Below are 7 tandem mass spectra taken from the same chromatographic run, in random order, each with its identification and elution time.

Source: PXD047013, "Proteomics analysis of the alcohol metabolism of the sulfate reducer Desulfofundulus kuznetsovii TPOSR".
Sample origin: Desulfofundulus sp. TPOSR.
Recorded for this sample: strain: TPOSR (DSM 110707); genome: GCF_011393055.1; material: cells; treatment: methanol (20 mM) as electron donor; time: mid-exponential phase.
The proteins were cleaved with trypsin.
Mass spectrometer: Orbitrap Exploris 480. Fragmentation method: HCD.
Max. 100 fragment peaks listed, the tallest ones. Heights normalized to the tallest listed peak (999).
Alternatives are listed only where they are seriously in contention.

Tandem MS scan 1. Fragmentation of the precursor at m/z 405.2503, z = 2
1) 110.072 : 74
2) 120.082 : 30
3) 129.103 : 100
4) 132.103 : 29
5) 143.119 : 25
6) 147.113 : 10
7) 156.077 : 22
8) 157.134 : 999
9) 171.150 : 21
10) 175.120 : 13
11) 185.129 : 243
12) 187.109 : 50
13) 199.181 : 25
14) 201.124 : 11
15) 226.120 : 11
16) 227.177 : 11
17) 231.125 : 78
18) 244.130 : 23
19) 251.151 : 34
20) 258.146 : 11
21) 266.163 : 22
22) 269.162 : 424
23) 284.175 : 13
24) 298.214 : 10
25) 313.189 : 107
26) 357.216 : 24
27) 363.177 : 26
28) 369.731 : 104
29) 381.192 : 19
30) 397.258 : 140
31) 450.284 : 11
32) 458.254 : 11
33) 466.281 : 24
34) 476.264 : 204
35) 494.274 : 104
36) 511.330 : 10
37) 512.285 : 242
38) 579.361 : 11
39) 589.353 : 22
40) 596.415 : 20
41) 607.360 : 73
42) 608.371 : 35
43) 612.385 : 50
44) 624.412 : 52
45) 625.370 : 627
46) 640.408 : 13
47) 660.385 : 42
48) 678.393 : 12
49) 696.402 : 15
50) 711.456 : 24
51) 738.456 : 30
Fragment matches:
| m/z | ion |
|---|---|
| 132.103 | y1 +L |
| 269.162 | y2 +H |
| 397.258 | y3 +K |
| 512.285 | y4 +D |
| 625.370 | y5 +L |
| 313.189 | y5^2 |
| 738.456 | y6 +I |
| 369.731 | y6^2 |
| 185.129 | b2 +AI |
| 298.214 | b3 +L |
| 678.393 | b6 +DKH |
| 251.151 | y2-H2O |
| 494.274 | y4-H2O |
| 607.360 | y5-H2O |
| 660.385 | b6-H2O |
| 157.134 | a2 |
| 199.181 | internal IL-CO |
| 227.177 | internal IL |
| 244.130 | internal DK |
| 266.163 | internal KH |
| 357.216 | internal LDK |
| 381.192 | internal DKH |
| 110.072 | H immonium |
Best candidate: AILDKHL (confidence 99%)
Eluted at 15.2 min

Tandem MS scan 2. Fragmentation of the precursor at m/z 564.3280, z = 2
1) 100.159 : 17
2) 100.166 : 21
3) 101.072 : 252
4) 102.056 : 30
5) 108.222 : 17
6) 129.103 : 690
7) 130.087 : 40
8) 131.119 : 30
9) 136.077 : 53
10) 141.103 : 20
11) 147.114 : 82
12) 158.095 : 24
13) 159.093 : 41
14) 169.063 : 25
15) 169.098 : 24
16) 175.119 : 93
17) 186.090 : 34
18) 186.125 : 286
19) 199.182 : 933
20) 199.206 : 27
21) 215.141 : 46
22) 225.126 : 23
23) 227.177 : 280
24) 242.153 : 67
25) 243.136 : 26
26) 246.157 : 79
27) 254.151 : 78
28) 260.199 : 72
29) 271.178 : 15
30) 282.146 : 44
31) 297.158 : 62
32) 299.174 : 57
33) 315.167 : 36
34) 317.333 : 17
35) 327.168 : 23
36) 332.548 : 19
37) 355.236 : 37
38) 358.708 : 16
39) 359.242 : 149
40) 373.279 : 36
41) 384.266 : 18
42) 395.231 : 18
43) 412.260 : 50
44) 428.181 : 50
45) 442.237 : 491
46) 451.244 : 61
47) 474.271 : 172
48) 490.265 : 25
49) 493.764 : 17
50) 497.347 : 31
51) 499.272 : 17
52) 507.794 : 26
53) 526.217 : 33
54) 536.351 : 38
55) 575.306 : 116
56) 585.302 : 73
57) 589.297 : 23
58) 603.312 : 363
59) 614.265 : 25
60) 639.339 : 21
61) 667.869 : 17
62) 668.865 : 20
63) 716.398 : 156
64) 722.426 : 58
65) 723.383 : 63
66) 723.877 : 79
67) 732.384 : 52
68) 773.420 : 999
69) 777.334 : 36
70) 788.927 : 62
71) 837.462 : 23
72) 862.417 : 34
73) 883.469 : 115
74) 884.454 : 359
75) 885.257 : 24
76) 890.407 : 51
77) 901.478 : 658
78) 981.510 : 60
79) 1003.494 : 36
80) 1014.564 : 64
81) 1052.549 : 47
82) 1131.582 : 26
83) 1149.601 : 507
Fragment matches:
| m/z | ion |
|---|---|
| 175.119 | y1 +R |
| 246.157 | y2 +A |
| 359.242 | y3 +L |
| 474.271 | y4 +D |
| 603.312 | y5 +E |
| 716.398 | y6 +I |
| 773.420 | y7 +G |
| 901.478 | y8 +Q |
| 451.244 | y8^2 |
| 1014.564 | y9 +L |
| 227.177 | b2 +LL |
| 355.236 | b3 +Q |
| 412.260 | b4 +G |
| 158.095 | y1-NH3 |
| 585.302 | y5-H2O |
| 883.469 | y8-H2O |
| 884.454 | y8-NH3 |
| 442.237 | y8-H2O^2 |
| 499.272 | y9-NH3^2 |
| 395.231 | b4-NH3 |
| 199.182 | a2 |
| 384.266 | a4 |
| 186.090 | internal QG |
| 215.141 | internal IE-CO |
| 225.126 | internal IE-H2O |
| 242.153 | internal LQ |
| 243.136 | internal IE |
| 299.174 | internal LQG |
| 101.072 | Q immonium |
| 102.056 | E immonium |
Best candidate: LLQGIEDLAR (confidence 99%)
Eluted at 30.2 min

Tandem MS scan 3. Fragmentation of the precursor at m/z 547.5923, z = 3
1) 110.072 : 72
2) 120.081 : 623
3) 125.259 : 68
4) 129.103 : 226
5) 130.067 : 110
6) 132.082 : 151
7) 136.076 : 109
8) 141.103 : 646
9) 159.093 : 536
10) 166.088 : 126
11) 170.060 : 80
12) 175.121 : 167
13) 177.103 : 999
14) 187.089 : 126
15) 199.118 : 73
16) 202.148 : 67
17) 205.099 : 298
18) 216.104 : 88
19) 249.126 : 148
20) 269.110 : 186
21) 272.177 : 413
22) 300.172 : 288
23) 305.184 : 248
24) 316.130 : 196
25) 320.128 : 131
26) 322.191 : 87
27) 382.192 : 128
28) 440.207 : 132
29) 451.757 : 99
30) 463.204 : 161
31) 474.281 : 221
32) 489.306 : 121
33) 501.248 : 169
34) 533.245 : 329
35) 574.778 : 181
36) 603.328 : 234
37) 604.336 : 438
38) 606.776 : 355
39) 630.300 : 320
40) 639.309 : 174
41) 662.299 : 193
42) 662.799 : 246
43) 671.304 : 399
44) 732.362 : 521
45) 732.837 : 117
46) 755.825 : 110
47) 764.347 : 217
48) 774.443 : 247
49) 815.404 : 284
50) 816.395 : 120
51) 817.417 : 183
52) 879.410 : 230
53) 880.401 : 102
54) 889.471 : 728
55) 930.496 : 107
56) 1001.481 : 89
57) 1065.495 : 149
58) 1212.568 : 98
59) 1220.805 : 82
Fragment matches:
| m/z | ion |
|---|---|
| 175.121 | y1 +R |
| 474.281 | y4 +GKN |
| 603.328 | y5 +E |
| 732.362 | y6 +E |
| 879.410 | y7 +M[+15.9949] |
| 440.207 | y7^2 |
| 1065.495 | y8 +W |
| 533.245 | y8^2 |
| 1212.568 | y9 +F |
| 606.776 | y9^2 |
| 671.304 | y10^2 +E |
| 764.347 | y11^2 +W |
| 300.172 | b2 +IW |
| 815.404 | y7-CH4SO |
| 501.248 | y8-CH4SO^2 |
| 639.309 | y10-CH4SO^2 |
| 662.299 | y10-H2O^2 |
| 662.799 | y10-NH3^2 |
| 755.825 | y11-NH3^2 |
| 272.177 | a2 |
| 463.204 | internal WEF |
| 120.081 | F immonium |
| 159.093 | W immonium |
Best candidate: IWEFWM[+15.9949]EEGKNR (confidence 99%)
Eluted at 31.5 min

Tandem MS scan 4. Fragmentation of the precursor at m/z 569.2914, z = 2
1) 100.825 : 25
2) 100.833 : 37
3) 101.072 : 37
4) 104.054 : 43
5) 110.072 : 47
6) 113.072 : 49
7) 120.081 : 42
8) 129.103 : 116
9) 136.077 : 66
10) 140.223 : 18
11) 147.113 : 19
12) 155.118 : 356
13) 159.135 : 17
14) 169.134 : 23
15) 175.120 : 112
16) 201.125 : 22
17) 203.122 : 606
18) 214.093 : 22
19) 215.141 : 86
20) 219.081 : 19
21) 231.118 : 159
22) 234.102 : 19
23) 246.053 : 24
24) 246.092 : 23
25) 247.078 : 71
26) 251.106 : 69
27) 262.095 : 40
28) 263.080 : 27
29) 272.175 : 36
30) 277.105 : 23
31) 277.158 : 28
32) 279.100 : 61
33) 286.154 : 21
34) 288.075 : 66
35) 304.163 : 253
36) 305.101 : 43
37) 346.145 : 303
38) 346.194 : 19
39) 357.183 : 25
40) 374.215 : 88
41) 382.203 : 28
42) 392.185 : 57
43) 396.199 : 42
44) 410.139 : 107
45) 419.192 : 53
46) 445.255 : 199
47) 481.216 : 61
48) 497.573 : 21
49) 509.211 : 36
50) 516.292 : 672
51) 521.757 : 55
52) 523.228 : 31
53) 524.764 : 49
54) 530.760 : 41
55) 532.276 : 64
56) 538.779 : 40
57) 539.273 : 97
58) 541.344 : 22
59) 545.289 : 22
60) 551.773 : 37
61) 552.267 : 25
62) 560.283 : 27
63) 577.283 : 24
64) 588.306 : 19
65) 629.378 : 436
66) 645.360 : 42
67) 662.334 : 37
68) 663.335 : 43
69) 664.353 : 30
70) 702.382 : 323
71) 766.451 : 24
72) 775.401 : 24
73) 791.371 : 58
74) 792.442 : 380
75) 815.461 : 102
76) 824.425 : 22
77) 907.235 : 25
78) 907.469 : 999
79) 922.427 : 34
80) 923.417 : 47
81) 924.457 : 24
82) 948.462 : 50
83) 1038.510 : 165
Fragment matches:
| m/z | ion |
|---|---|
| 175.120 | y1 +R |
| 374.215 | y3 +AQ |
| 445.255 | y4 +A |
| 516.292 | y5 +A |
| 629.378 | y6 +I |
| 792.442 | y7 +Y |
| 907.469 | y8 +D |
| 1038.510 | y9 +M |
| 231.118 | b2 +VM |
| 346.145 | b3 +D |
| 509.211 | b4 +Y |
| 286.154 | y2-NH3 |
| 203.122 | a2 |
| 481.216 | a4 |
| 560.283 | parent-H2O^2 |
| 219.081 | internal MD-CO |
| 247.078 | internal MD |
| 251.106 | internal DY-CO |
| 277.158 | internal YI |
| 279.100 | internal DY |
| 392.185 | internal DYI |
| 410.139 | internal MDY |
| 523.228 | internal MDYI |
| 101.072 | Q immonium |
| 104.054 | M immonium |
| 136.077 | Y immonium |
Best candidate: VMDYIAAAQR (confidence 99%)
Eluted at 22.3 min

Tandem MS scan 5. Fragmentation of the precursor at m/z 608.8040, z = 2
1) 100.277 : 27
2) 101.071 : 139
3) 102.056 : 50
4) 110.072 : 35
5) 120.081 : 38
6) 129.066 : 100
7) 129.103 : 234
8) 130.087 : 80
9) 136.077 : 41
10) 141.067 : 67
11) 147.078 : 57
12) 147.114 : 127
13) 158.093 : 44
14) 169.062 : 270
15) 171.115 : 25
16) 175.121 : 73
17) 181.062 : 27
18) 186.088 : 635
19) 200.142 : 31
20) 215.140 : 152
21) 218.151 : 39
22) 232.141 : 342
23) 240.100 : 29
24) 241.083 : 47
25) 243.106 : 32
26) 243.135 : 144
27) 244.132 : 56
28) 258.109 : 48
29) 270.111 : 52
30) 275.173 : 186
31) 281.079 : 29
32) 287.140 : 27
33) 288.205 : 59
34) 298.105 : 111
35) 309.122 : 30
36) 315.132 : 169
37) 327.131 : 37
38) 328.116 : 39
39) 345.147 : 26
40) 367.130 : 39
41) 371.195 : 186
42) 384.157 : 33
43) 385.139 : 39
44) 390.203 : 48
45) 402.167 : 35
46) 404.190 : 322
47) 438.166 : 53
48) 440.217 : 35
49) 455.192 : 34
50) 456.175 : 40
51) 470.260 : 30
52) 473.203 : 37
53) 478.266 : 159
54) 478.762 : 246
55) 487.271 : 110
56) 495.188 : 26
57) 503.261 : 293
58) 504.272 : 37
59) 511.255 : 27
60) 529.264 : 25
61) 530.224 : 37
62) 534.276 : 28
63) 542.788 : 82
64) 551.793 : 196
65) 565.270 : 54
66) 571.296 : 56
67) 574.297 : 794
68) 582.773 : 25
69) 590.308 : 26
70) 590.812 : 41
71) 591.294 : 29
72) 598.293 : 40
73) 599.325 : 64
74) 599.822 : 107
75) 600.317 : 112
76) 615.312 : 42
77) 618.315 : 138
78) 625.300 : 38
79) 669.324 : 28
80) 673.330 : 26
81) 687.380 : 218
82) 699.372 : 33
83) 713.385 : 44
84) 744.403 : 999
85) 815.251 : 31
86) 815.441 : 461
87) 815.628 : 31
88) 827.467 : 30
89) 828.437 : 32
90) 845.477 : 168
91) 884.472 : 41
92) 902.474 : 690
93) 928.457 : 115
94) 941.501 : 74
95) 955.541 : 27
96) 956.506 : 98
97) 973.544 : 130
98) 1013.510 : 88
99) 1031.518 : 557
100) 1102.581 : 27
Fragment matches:
| m/z | ion |
|---|---|
| 175.121 | y1 +R |
| 232.141 | y2 +G |
| 404.190 | y4 +GD |
| 503.261 | y5 +V |
| 574.297 | y6 +A |
| 687.380 | y7 +I |
| 744.403 | y8 +G |
| 815.441 | y9 +A |
| 902.474 | y10 +S |
| 1031.518 | y11 +E |
| 186.088 | b2 +GQ |
| 315.132 | b3 +E |
| 402.167 | b4 +S |
| 473.203 | b5 +A |
| 530.224 | b6 +G |
| 1013.510 | y11-H2O |
| 169.062 | b2-NH3 |
| 298.105 | b3-NH3 |
| 384.157 | b4-H2O |
| 385.139 | b4-NH3 |
| 455.192 | b5-H2O |
| 456.175 | b5-NH3 |
| 625.300 | b7-H2O |
| 158.093 | a2 |
| 129.066 | internal AG |
| 171.115 | internal GI |
| 240.100 | internal QE-H2O |
| 258.109 | internal QE |
| 101.071 | Q immonium |
| 102.056 | E immonium |
Best candidate: GQESAGIAVGDGR (confidence 99%)
Eluted at 13.5 min

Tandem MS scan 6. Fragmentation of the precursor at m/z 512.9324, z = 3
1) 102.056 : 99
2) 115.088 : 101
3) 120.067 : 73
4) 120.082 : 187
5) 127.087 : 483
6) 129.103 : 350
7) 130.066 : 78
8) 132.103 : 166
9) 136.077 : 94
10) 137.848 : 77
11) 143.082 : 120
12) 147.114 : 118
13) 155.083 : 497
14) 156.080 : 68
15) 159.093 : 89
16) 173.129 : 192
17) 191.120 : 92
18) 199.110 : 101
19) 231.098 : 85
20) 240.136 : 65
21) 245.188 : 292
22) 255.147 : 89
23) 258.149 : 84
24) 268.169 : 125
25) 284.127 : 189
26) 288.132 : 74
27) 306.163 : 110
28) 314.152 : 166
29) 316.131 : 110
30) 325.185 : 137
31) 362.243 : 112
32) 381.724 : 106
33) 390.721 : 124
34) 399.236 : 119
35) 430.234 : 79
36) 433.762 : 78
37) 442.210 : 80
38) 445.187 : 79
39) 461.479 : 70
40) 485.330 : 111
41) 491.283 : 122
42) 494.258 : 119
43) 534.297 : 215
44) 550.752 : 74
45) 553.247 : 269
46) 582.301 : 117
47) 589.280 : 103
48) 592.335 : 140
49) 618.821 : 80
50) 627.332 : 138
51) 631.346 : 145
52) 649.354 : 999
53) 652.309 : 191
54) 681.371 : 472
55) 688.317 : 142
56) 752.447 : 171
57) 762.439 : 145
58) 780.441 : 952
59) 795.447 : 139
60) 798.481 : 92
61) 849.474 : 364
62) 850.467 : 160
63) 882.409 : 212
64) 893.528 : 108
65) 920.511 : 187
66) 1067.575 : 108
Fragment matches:
| m/z | ion |
|---|---|
| 147.114 | y1 +K |
| 362.243 | y3 +KS |
| 491.283 | y4 +E |
| 592.335 | y5 +T |
| 649.354 | y6 +G |
| 325.185 | y6^2 |
| 762.439 | y7 +I |
| 381.724 | y7^2 |
| 849.474 | y8 +S |
| 920.511 | y9 +A |
| 1067.575 | y10 +F |
| 534.297 | y10^2 |
| 627.332 | y11^2 +W |
| 155.083 | b2 +GP |
| 284.127 | b3 +E |
| 688.317 | b6 +WFA |
| 129.103 | y1-H2O |
| 631.346 | y6-H2O |
| 618.821 | y11-NH3^2 |
| 127.087 | a2 |
| 231.098 | internal TE |
| 316.131 | internal EW |
| 102.056 | E immonium |
| 120.082 | F immonium |
| 159.093 | W immonium |
Best candidate: GPEWFASIGTEKSK (confidence 99%)
Eluted at 27.7 min

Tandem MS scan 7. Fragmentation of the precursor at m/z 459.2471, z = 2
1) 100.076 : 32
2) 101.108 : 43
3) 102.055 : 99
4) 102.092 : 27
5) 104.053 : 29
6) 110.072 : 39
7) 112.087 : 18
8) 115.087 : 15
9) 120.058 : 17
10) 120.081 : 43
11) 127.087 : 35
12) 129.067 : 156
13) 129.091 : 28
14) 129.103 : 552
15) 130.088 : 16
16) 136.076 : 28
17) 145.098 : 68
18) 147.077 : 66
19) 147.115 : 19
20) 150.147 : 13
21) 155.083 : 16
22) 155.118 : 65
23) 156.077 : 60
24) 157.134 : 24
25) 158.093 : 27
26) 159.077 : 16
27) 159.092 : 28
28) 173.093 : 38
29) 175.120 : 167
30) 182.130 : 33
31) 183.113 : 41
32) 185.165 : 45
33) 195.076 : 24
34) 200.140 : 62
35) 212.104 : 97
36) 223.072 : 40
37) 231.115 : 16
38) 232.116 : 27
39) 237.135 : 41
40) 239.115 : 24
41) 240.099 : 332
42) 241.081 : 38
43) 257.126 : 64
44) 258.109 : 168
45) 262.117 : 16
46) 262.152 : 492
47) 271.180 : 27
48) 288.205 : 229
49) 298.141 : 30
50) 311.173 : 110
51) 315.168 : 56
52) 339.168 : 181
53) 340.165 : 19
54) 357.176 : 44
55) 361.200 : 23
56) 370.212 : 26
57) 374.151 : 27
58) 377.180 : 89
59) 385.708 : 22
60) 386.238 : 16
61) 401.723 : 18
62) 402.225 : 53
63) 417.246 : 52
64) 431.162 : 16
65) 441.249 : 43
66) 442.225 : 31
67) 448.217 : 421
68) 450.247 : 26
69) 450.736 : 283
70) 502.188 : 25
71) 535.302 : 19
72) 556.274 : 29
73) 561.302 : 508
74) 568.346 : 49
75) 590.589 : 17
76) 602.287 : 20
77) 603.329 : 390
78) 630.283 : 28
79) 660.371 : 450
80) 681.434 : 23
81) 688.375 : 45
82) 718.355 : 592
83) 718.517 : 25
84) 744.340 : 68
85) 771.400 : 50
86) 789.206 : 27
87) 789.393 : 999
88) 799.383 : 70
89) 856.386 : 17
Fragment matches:
| m/z | ion |
|---|---|
| 175.120 | y1 +R |
| 288.205 | y2 +L |
| 417.246 | y3 +E |
| 603.329 | y4 +W |
| 718.355 | y5 +D |
| 789.393 | y6 +A |
| 200.140 | b2 +KA |
| 315.168 | b3 +D |
| 158.093 | y1-NH3 |
| 271.180 | y2-NH3 |
| 182.130 | b2-H2O |
| 183.113 | b2-NH3 |
| 298.141 | b3-NH3 |
| 101.108 | a1 |
| 450.247 | parent-H2O^2 |
| 450.736 | parent-NH3^2 |
| 102.055 | E immonium |
| 112.087 | R-NH3 immonium |
| 159.092 | W immonium |
Best candidate: KADWELR (confidence 99%)
Eluted at 16.5 min